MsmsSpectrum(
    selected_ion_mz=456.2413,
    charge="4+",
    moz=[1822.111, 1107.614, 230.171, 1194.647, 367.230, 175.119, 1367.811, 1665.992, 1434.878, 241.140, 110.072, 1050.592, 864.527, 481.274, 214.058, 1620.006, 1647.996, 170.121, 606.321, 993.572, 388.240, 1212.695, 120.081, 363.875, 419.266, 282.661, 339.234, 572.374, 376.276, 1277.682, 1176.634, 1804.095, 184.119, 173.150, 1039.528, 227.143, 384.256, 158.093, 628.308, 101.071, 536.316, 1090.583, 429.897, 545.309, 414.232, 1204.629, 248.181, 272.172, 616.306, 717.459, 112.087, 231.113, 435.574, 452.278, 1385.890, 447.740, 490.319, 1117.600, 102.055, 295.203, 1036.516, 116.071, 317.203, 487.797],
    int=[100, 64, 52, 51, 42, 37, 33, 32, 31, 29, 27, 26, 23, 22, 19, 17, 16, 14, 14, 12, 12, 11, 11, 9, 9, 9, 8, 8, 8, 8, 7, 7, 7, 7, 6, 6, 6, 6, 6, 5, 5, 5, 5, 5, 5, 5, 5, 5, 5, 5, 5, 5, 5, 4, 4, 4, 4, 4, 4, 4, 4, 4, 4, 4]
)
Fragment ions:
175.119 y1
295.203 y3(2+)
717.459 y4
864.527 y5
993.572 y6
1050.592 y7
1107.614 y8
1194.647 y9
367.230 b1
184.119 b1(2+)
481.274 b2
241.140 b2(2+)
628.308 b3
158.093 y1-NH3
572.374 y3-NH3
1090.583 y8-NH3
545.309 y8-H2O(2+)
1176.634 y9-H2O
1277.682 y10-CH4SO
339.234 a1
101.071 imm(Q)
102.055 imm(E)
110.072 imm(H)
112.087 imm(R-NH3)
120.081 imm(F)
230.171 cleaved tag
Call: [TMT6plex]-HNM[Oxidation]SGGEFQGK[TMT6plex]R (confident, 99%)
Precursor mass error: +0.2 ppm | Neutral mass: 1820.936 Da | Order not shown by the fragments: G10-K11

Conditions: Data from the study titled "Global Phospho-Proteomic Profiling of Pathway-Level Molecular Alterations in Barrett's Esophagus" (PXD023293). The sample was taken from Homo sapiens. Recorded for this sample: material: esophageal biopsy; multiplexed: Barrett's esophagus, paired adjacent normal and non-Barrett's control biopsies. The digest was prepared with trypsin. MS used: Q Exactive HF-X. Fragment peaks have been charge-reduced to 1+ wherever their charge could be determined.